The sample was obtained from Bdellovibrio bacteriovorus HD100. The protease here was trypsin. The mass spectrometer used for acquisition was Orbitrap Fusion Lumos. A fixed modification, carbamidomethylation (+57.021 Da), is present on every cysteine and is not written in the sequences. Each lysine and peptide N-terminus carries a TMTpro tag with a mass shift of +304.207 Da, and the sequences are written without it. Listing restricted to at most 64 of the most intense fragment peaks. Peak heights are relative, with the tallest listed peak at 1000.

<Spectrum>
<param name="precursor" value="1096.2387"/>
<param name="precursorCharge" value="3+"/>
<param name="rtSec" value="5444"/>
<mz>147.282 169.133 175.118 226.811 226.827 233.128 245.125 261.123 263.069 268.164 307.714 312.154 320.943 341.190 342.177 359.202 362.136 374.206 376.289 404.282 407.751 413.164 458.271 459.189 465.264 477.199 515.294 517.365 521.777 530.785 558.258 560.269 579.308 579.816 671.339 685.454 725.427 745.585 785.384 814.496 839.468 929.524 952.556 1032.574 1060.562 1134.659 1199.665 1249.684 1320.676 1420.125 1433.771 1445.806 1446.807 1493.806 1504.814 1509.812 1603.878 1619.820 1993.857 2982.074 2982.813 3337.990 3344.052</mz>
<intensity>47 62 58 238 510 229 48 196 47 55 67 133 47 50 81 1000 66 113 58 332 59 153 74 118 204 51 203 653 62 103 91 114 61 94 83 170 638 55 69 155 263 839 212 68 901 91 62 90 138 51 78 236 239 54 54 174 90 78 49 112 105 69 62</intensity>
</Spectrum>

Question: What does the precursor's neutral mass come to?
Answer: By the relation M = (m/z − 1.00728) × 3, M is 3285.694 Da.

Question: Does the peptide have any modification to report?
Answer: Yes. Modification list: oxidation on M18.

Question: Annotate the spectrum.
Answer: y1 at 175.118, y3 at 359.202, y4 at 458.271, y5 at 515.294, y7 at 725.427, y8 at 839.468, y9 at 952.556, y14 at 1509.812, b1 at 404.282, b2 at 517.365, b4 at 685.454, b5 at 814.496, b6 at 929.524, b7 at 1060.562, b9 at 1320.676, b10 at 1433.771, b12 at 1619.820, y2-NH3 at 245.125, y3-H2O at 341.190, y3-NH3 at 342.177, y11-CH4SO at 1134.659, y12-CH4SO at 1249.684, y14-CH4SO at 1445.806, y16-CH4SO at 1603.878, a1 at 376.289, a7 at 1032.574, internal PY-CO at 233.128, internal PY at 261.123, internal DM[+15.9949] at 263.069, internal PLG at 268.164, internal PVD at 312.154, internal VDM[+15.9949] at 362.136, internal PYL at 374.206, internal PAED at 413.164, internal PVDM[+15.9949] at 459.189, internal PVDM[+15.9949]V at 558.258, internal PYLAD at 560.269, internal PVDM[+15.9949]VL at 671.339, y14-CH4SO 13C at 1446.807

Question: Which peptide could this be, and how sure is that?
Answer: VLPAEDMPYLADGTPVDM[+15.9949]VLNPLGVPSR - 0.99

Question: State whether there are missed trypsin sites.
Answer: Count: 0.